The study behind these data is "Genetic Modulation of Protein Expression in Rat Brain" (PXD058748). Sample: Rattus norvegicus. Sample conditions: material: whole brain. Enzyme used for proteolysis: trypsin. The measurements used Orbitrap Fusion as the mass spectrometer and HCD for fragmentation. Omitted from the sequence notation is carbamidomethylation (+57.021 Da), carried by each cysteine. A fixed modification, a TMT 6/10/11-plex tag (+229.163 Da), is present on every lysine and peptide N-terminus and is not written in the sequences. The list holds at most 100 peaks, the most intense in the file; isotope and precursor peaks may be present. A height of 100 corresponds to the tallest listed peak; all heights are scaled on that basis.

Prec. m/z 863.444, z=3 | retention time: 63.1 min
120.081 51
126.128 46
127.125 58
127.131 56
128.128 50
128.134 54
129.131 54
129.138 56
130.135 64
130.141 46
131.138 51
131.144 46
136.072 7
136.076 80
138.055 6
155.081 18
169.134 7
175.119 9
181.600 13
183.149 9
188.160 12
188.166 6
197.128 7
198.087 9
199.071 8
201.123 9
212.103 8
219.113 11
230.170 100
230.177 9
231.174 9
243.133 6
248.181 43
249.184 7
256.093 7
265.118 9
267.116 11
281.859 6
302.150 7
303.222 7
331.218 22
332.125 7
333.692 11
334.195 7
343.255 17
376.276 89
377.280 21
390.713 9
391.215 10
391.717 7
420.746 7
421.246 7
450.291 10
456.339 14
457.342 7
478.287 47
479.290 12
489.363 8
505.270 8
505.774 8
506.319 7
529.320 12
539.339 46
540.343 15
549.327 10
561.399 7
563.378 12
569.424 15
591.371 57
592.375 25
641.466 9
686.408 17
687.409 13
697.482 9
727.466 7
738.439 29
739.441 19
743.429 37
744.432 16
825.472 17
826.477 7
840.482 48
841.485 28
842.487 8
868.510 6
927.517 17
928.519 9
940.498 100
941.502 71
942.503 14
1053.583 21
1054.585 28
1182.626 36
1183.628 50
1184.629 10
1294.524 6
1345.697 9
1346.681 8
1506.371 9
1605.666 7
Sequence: TFIFSDLEYMGQSPGFYK (99%)
Chemical formula: C117[13C]8H180N22[15N]2O33S
Protein match: Tryptophan--tRNA ligase, cytoplasmic (Wars1, Q6P7B0)
Position in protein: 236-253
Taxon: Rattus norvegicus
Observed mass: 2587.310 Da
Peak labels: {"120.08": "F immonium", "126.13": "reporter ion", "127.13": "reporter ion", "127.13": "reporter ion", "128.13": "reporter ion", "128.13": "reporter ion", "129.13": "reporter ion", "129.14": "reporter ion", "130.14": "reporter ion", "130.14": "reporter ion", "131.14": "reporter ion", "131.14": "reporter ion", "136.08": "Y immonium", "155.08": "int(PG)", "230.17": "cleaved tag", "231.17": "cleaved tag iso1", "243.13": "int(LE)", "302.15": "int(PGF)", "303.22": "a1", "331.22": "b1", "376.28": "y1", "377.28": "y1 iso1", "420.75": "y5²⁺", "421.25": "y5²⁺ iso1", "450.29": "a2", "478.29": "b2", "479.29": "b2 iso1", "539.34": "y2", "540.34": "y2 iso1", "563.38": "a3", "591.37": "b3", "592.38": "b3 iso1", "686.41": "y3", "687.41": "y3 iso1", "738.44": "b4", "739.44": "b4 iso1", "743.43": "y4", "744.43": "y4 iso1", "825.47": "b5", "826.48": "b5 iso1", "840.48": "y5", "841.49": "y5 iso1", "842.49": "y5 iso2", "927.52": "y6", "928.52": "y6 iso1", "940.50": "b6", "941.50": "b6 iso1", "942.50": "b6 iso2", "1053.58": "b7", "1054.59": "b7 iso1", "1182.63": "b8", "1183.63": "b8 iso1", "1184.63": "b8 iso2", "1345.70": "b9"}